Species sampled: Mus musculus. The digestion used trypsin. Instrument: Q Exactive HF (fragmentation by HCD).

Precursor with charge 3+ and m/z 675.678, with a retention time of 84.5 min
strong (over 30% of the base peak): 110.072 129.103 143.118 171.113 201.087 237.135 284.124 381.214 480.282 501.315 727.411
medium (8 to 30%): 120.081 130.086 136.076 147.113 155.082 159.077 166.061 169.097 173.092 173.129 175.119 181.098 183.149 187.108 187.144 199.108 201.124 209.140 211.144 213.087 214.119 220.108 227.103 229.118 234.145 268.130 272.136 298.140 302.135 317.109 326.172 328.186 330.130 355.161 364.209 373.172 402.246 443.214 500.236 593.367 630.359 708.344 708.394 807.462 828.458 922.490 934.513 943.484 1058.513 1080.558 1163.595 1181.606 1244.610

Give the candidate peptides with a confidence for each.
AETAPLPTSVDDTPEVLNR 0.99

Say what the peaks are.
173.092,a2
175.119,y1
201.087,b2
272.136,y2-17
284.124,b3-18
302.135,b3
326.172,int. PEV
330.130,int. VDD
355.161,b4-18
364.209,y6^2+
373.172,b4
402.246,y3
500.236,int. PTSVD
501.315,y4
630.359,y5
727.411,y6
828.458,y7
943.484,y8
1058.513,y9
1244.610,y11